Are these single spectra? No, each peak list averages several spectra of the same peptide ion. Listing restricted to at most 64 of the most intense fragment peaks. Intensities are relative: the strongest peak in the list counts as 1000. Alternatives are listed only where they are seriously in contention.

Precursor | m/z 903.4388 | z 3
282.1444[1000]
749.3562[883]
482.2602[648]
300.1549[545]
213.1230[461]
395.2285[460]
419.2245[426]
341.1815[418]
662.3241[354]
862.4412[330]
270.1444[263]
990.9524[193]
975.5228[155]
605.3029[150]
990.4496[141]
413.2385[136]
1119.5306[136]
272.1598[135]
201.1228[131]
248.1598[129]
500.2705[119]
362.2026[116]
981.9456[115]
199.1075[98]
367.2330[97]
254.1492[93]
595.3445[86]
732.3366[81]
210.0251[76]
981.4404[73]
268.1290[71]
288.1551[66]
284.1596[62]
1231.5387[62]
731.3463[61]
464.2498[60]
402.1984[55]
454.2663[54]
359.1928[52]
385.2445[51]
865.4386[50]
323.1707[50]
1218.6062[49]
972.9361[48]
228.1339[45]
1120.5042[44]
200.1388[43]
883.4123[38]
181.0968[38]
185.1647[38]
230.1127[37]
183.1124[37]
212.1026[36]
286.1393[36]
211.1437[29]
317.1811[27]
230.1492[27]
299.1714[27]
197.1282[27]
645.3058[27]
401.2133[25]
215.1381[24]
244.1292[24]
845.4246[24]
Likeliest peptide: (+42.01)-VASISLPTSC(+57.02)ASAGTQC(+57.02)LISGWGNTK
Confidence in the match: high
Modifications: acetylation on the N-terminus, carbamidomethylation on C10 and carbamidomethylation on C17
Elemental formula: C114H186N32O40S2
Calculated mass: 2707.2946 Da
Matched intensity: 79%
Bond coverage: 12 of 25
Fragment matches:
mz,ion
282.1444,b3-H2O
749.3562,y7
482.2602,b5-H2O
300.1549,b3
213.1230,b2
395.2285,b4-H2O
419.2245,y4
662.3241,y6
862.4412,y8
270.1444,int(SIS-H2O)
990.9524,y19-H2O++
975.5228,y9
605.3029,y5
413.2385,b4
272.1598,a3
201.1228,int(SI)
248.1598,y2
500.2705,b5
362.2026,y3
199.1075,int(PT)
595.3445,b6-H2O
732.3366,y7-NH3
268.1290,int(PTS-H2O)
288.1551,int(SIS)
731.3463,y7-H2O
402.1984,y4-NH3
359.1928,int(ASIS)
385.2445,a4
181.0968,int(PT-H2O)
230.1127,int(TQ)
183.1124,int(SI-H2O)
212.1026,int(TQ-H2O)
286.1393,int(PTS)
211.1437,int(LP)
230.1492,y2-H2O
401.2133,y4-H2O

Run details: This sample is of Escherichia coli origin. Ions fragmented via HCD.